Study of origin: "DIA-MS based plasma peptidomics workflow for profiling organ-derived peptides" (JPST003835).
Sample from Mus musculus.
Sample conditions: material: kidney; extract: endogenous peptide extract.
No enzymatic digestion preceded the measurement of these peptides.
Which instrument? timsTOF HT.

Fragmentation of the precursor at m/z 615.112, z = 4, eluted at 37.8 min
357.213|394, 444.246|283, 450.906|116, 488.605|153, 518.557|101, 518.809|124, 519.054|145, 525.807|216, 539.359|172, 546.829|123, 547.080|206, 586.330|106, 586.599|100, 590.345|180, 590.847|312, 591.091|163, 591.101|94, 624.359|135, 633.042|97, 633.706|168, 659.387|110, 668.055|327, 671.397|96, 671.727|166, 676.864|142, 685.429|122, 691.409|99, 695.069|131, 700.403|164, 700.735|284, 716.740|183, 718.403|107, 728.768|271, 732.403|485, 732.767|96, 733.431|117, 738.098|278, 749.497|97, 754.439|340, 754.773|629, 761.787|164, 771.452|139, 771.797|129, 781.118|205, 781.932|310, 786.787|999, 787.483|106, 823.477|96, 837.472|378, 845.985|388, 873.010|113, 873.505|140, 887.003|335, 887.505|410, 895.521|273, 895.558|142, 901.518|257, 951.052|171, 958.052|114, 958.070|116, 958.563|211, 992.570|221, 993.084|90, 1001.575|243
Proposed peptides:
1. VPLVRHMESRIMIPLKISPLQ (probable, 90%)
Formula: C111H193N31O27S2
Matched intensity: 36%
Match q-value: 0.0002
Order taken from the database: V4-I13, P14-L15, L20-Q21
Ion assignments: 357.213 y3; 444.246 y4; 539.359 PLKIS internal; 590.345 y20++++; 685.429 y6; 716.740 y18+++; 733.431 b19+++; 754.439 y19+++; 754.773 y19+++ isotope; 781.932 b13++; 786.787 y20+++; 887.003 b15++; 887.505 b15++ isotope; 895.558 y8; 951.052 b16++